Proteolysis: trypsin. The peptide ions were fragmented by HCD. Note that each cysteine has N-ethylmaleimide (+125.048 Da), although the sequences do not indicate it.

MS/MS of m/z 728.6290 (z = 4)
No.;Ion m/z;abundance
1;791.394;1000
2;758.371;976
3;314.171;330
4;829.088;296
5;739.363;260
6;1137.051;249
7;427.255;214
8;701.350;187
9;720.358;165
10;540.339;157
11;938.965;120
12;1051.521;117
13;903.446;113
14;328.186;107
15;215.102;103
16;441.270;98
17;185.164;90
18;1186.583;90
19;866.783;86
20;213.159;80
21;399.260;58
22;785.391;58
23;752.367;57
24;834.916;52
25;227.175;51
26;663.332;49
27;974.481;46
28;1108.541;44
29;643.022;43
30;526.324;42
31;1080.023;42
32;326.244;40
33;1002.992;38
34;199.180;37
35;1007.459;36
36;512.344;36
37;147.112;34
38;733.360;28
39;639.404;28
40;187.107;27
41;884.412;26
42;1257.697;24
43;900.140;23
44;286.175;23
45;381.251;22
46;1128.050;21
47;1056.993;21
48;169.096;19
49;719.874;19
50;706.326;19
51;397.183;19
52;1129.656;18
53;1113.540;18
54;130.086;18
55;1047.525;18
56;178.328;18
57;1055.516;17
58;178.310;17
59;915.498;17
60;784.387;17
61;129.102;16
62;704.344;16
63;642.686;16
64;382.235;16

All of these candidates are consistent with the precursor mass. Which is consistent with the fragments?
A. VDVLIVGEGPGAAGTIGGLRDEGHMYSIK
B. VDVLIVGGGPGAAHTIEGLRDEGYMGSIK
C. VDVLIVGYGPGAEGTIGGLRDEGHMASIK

B, i.e. VDVLIVGGGPGAAHTIEGLRDEGYMGSIK. Count of matched b and y ions: 14 for A, 26 for B and 14 for C.

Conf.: confident, 99%
Annotation: y1-H2O (129.102); y1-NH3 (130.086); y1 (147.112); int(VL-CO) (185.164); a2 (187.107); int(LI-CO) (199.180); int(VL) (213.159); b2 (215.102); int(LI) (227.175); a3 (286.175); b3 (314.171); int(VLI) (326.244); int(DVL) (328.186); a4 (399.260); b4 (427.255); int(DVLI) (441.270); a5 (512.344); b5 (540.339); b6 (639.404); y12++ (663.332); y20+++ (701.350); y21+++ (720.358); y22+++ (739.363); y23+++ (758.371); y14++ (784.387); y24+++ (791.394); y25+++ (829.088); y15++ (834.916); y26+++ (866.783); y8 (884.412); y16++ (903.446); y17++ (938.965); y18++ (974.481); y19++ (1002.992); y20++ (1051.521); y21++ (1080.023); y22++ (1108.541); y23-H2O++ (1128.050); y23++ (1137.051); y24++ (1186.583)